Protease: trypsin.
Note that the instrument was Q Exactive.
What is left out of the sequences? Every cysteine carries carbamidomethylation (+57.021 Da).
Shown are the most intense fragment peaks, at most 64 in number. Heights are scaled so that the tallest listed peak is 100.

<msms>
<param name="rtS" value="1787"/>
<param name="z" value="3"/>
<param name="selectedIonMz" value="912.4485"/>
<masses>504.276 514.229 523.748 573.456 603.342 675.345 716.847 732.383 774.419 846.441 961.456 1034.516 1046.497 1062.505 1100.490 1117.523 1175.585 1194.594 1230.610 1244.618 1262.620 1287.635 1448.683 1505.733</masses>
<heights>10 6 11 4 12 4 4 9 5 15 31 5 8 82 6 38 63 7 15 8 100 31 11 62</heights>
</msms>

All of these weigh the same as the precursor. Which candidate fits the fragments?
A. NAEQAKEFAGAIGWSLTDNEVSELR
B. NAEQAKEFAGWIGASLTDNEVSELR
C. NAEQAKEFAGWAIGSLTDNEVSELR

Option A: NAEQAKEFAGAIGWSLTDNEVSELR.

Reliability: 99%
Ions assigned: y4 (504.28) | y5 (603.34) | y6 (732.38) | y7 (846.44) | y8 (961.46) | y9 (1062.51) | y10 (1175.59) | y11 (1262.62) | y12 (1448.68) | y13 (1505.73) | b5 (514.23) | b10 (1046.50) | b10++ (523.75) | b11 (1117.52) | b12 (1230.61) | b13 (1287.64) | y11-H2O (1244.62) | b11-NH3 (1100.49)